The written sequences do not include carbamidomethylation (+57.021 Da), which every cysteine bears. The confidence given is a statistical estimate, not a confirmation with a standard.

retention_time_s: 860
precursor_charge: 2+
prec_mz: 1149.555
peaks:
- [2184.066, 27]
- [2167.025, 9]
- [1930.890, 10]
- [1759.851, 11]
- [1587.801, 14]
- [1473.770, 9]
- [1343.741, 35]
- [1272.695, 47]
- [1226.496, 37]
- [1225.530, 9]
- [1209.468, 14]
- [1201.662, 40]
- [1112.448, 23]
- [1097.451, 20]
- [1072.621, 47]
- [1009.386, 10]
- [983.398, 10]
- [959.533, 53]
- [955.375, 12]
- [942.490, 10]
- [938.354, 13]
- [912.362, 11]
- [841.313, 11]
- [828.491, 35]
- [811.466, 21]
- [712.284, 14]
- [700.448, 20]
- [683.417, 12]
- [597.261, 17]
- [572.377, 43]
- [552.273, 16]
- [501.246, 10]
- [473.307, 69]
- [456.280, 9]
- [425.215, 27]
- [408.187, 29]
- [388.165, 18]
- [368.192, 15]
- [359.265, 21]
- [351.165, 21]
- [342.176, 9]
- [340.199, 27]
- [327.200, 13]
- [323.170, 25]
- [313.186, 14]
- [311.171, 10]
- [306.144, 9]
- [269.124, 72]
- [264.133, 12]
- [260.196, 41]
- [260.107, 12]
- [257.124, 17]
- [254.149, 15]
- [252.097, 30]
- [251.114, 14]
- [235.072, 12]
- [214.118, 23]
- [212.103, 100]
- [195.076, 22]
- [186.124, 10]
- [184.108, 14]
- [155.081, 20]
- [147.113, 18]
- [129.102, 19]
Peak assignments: 147.113 = y1 +K, 260.196 = y2 +L, 359.265 = y3 +V, 473.307 = y4 +N, 572.377 = y5 +V, 828.491 = y7 +QQ, 959.533 = y8 +M, 1072.621 = y9 +L, 1201.662 = y10 +E, 1272.695 = y11 +A, 1343.741 = y12 +A, 1587.801 = y14 +DE, 1759.851 = y16 +GD, 2184.066 = y21, 212.103 = b2 +NP, 269.124 = b3 +G, 368.192 = b4 +V, 425.215 = b5 +G, 955.375 = b10, 1097.451 = b12 +AA, 1226.496 = b13 +E, 129.102 = y1-H2O, 456.280 = y4-NH3, 811.466 = y7-NH3, 2167.025 = y21-NH3, 195.076 = b2-NH3, 251.114 = b3-H2O, 252.097 = b3-NH3, 351.165 = b4-NH3, 408.187 = b5-NH3, 938.354 = b10-NH3, 1009.386 = b11-NH3, 1209.468 = b13-NH3, 184.108 = a2, 340.199 = a4, 155.081 = PG internal, 186.124 = VN-CO internal, 214.118 = VN internal, 254.149 = PGV internal, 257.124 = QQ internal, 260.107 = MQ internal, 311.171 = PGVG internal, 313.186 = VNV internal, 327.200 = NVL internal, 342.176 = QVN internal, 388.165 = MQQ internal, 501.246 = LMQQ internal
Likeliest peptide: NPGVGNGDDEAAELMQQVNVLK - confident
Modifications: none
Formula: C95H156N28O36S
Explained intensity: 84%
Measured neutral mass: 2297.095 Da

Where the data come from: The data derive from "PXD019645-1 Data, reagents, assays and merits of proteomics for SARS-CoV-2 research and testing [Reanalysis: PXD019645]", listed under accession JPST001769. The data also served to build spectral libraries for DIA and PRM assays of SARS-CoV-2 proteins. Protease for the digest: trypsin. Instrument = Orbitrap Fusion Lumos.